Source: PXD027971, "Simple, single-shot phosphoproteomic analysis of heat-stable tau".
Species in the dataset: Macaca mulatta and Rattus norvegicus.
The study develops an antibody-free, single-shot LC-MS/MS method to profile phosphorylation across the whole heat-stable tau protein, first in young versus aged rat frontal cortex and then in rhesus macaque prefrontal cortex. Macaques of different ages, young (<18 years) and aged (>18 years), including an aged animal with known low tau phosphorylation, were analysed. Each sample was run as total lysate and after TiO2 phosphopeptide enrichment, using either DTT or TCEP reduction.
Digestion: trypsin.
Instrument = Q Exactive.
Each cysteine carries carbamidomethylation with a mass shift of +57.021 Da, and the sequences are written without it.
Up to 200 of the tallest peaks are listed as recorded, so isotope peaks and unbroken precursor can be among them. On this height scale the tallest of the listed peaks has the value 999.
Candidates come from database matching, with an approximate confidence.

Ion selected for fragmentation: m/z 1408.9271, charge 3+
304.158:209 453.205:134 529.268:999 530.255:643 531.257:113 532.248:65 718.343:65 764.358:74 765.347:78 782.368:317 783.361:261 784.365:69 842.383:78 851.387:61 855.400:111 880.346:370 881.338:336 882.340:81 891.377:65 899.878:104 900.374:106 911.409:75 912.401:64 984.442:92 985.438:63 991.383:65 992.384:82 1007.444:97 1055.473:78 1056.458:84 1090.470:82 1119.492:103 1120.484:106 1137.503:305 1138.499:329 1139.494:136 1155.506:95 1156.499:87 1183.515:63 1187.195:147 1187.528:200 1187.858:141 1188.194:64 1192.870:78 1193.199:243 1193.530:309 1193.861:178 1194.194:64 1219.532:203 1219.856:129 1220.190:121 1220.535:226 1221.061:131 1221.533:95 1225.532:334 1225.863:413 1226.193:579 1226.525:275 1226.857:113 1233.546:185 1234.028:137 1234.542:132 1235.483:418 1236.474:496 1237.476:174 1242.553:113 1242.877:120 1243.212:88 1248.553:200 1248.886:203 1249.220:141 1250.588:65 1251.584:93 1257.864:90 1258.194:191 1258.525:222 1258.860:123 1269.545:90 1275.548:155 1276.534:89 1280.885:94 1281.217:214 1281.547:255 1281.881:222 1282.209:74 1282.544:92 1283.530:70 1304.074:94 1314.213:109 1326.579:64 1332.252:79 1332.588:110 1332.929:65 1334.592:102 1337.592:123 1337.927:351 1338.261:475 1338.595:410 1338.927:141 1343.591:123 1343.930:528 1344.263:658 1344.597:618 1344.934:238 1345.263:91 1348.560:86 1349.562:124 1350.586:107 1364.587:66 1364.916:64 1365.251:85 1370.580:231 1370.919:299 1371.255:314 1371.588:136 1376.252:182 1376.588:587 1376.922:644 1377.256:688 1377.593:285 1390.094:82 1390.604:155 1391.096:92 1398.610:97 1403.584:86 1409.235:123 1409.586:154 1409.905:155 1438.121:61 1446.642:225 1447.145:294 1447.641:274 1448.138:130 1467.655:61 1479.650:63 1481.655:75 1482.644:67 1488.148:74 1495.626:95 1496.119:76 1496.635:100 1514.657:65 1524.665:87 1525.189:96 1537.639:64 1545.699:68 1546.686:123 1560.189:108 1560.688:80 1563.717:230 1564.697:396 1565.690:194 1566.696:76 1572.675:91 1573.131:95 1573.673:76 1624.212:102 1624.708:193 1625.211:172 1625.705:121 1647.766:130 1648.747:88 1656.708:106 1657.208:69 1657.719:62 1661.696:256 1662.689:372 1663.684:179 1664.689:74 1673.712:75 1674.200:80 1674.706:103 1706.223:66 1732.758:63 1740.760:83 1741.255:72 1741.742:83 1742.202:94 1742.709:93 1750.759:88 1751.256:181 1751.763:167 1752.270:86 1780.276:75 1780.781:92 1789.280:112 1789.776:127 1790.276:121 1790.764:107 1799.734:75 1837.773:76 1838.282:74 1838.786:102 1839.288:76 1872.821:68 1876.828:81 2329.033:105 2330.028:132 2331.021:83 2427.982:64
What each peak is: y2 +ER at 304.158, y4 +PQ at 529.268, y7 +PSS(+79.97) at 880.346, y10 +PEE at 1235.483, y11 +L at 1348.560, y14 +PSE at 1661.696, y15++ +H at 899.878, y31++ at 1740.760, y32++ +P at 1789.280, y33++ +P at 1837.773, b28++ at 1495.626, y7-H3PO4 at 782.368, y8-H3PO4 at 911.409, y8-H2O at 991.383, y10-H3PO4 at 1137.503, y11-H3PO4 at 1250.588, y14-H3PO4 at 1563.717, y15-NH3++ at 891.377, y17-NH3++ at 992.384, y32-H2O++ at 1780.276, b5-H3PO4 at 453.205, b8-H3PO4 at 718.343, b9-H3PO4 at 855.400, b10-H3PO4 at 984.442, b11-H3PO4 at 1055.473, b13-H3PO4 at 1275.548, b16-H2O at 1656.708, b17-H3PO4 at 1647.766, b23-H3PO4 at 2329.033, b24-H3PO4++ at 1233.546, b27-H3PO4++ at 1390.094, b28-H3PO4++ at 1446.642, b31-H3PO4++ at 1624.212, b34-H3PO4++ at 1799.734, precursor-H3PO4+++ at 1376.252, internal PPAHE at 532.248, y15++ iso1 at 900.374, b10-H3PO4 iso1 at 985.438, y10-H3PO4 iso1 at 1138.499, y10-H3PO4 iso2 at 1139.494, y11-H3PO4 iso1 at 1251.584, y11 iso1 at 1349.562, precursor-H3PO4+++ iso1 at 1376.588, precursor-H3PO4+++ iso2 at 1376.922, precursor-H3PO4+++ iso3 at 1377.256, b27-H3PO4++ iso1 at 1390.604, b27-H3PO4++ iso2 at 1391.096, b28-H3PO4++ iso1 at 1447.145, b28-H3PO4++ iso2 at 1447.641, b28-H3PO4++ iso3 at 1448.138, b28++ iso1 at 1496.119, b31-H3PO4++ iso1 at 1624.708, b31-H3PO4++ iso2 at 1625.211, b31-H3PO4++ iso3 at 1625.705, b16-H2O iso1 at 1657.719, y14 iso1 at 1662.689, y14 iso2 at 1663.684, y14 iso3 at 1664.689, y31++ iso1 at 1741.255, y32-H2O++ iso1 at 1780.781, y32++ iso1 at 1789.776, y32++ iso2 at 1790.276, y32++ iso3 at 1790.764, y33++ iso1 at 1838.282, y33++ iso2 at 1838.786, y33++ iso3 at 1839.288, b23-H3PO4 iso1 at 2330.028, b23-H3PO4 iso2 at 2331.021
Top hit: ASQPS(+79.97)PPAHEAGYSTLAQSYTSDHPSELPEEPSS(+79.97)PQER
How sure: 65%
Next best: AS(+79.97)QPSPPAHEAGYSTLAQSYTSDHPSELPEEPSS(+79.97)PQER (15%); ASQPS(+79.97)PPAHEAGYSTLAQSYTSDHPSELPEEPS(+79.97)SPQER (5%); something else (15%)
From protein: Microtubule-associated protein 2 (Map2, P15146)
Position in protein: 624-661
Organism: Rattus norvegicus
Neutral mass: 4223.759 Da